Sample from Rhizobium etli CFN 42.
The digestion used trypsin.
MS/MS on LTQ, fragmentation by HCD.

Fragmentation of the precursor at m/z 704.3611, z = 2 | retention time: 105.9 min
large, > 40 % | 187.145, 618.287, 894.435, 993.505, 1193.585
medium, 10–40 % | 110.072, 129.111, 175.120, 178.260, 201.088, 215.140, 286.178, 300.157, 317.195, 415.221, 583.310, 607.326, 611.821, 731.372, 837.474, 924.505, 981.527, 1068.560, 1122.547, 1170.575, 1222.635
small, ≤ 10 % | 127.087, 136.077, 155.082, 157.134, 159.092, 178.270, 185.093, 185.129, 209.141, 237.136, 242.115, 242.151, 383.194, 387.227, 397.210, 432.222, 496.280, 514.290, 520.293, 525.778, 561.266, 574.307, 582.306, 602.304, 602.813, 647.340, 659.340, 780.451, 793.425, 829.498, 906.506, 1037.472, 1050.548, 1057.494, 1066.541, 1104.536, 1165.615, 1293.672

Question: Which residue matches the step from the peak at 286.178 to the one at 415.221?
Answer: The match is glutamate (E): gap 129.043, residue mass 129.043.

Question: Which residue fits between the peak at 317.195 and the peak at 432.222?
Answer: Subtraction gives 115.027, which matches the residue mass of aspartate (D) (115.027).

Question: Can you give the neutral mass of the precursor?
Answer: With 1.00728 as the proton mass, (m/z − 1.00728) × 2 = 1406.708 Da.

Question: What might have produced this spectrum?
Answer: TIAEVYLGEDAAR (confidence 99%)

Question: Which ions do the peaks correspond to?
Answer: y8+ (894.44) | y11+ (1193.59) | a2+ (187.15) | y6+ (618.29) | y9+ (993.51) | y7+ (731.37) | b2+ (215.14) | y10+ (1122.55) | y1+ (175.12) | b4+ (415.22) | b3+ (286.18) | int. AE (201.09) | y3+ (317.20) | int. AEV (300.16) | int. IA (185.13) | int. IA-CO (157.13) | b5-H2O+ (496.28) | y4+ (432.22) | y5+ (561.27) | b4-H2O+ (397.21) | b5+ (514.29) | a4+ (387.23) | Y immonium (136.08) | b6-H2O+ (659.34) | y10-H2O+ (1104.54)

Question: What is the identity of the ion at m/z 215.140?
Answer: The peak at m/z 215.140 is assigned to b2+, which represents the first 2 residues (TI), charge 1+.

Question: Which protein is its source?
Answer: Adenylate cyclase protein (cyaG1, Q2K3Y1), residues 189 to 201.

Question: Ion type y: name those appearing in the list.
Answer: y1, y3, y4, y5, y6, y7, y8, y9, y10 and y11.

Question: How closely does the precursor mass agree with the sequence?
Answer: Theoretical m/z 704.3594; mass error +2.5 ppm.